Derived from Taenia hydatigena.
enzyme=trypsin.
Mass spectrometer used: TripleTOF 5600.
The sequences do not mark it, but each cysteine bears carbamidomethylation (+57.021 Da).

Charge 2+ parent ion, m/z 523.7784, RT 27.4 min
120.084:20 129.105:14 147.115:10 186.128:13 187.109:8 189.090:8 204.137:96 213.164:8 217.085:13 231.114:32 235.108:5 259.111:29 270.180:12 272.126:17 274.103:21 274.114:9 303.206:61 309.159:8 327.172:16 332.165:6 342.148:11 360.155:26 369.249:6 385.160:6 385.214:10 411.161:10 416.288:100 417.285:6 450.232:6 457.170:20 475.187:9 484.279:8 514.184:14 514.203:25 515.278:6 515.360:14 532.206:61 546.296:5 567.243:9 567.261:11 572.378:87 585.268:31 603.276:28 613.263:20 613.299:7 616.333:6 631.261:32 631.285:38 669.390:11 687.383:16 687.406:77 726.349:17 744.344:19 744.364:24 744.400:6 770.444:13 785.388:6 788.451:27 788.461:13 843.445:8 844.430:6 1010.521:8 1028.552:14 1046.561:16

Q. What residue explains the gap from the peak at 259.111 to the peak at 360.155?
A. The difference is 101.044, which corresponds to threonine (T), residue mass 101.048.

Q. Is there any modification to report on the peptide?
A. Yes - cyclisation to pyroglutamate on the N-terminus.

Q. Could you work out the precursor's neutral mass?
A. Taking the proton mass 1.00728 off the m/z and then multiplying by 2 gives 1045.542 Da.

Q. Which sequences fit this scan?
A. (-17.03)-QFTDGVLVGK 0.99

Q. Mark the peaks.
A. 120.084 is immonium F; 129.105 is y_1-H2O; 147.115 is y_1; 187.109 is y_2-NH3; 204.137 is y_2; 217.085 is int TD; 231.114 is a_2; 259.111 is b_2; 272.126 is int DGV; 274.103 is int TDG; 303.206 is y_3; 332.165 is a_3; 342.148 is b_3-H2O; 360.155 is b_3; 385.214 is int DGVL; 416.288 is y_4; 457.170 is b_4-H2O; 475.187 is b_4; 514.184 is b_5-H2O; 515.278 is precursor-NH3²⁺; 515.360 is y_5; 532.206 is b_5; 572.378 is y_6; 613.263 is b_6-H2O; 631.261 is b_6; 669.390 is y_7-H2O; 687.406 is y_7; 726.349 is b_7-H2O; 744.364 is b_7; 770.444 is y_8-H2O; 788.451 is y_8; 843.445 is b_8; 1046.561 is precursor

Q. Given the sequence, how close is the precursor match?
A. Error in ppm: -2.1 (calculated m/z 523.7795).

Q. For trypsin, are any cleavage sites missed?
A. The peptide contains none.

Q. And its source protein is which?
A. Glucose-6-phosphate isomerase (TcWFU_007616, A0ABR4Q9E7, Taenia crassiceps), residues 88 to 97 (not unique: other genes encoding it, 1).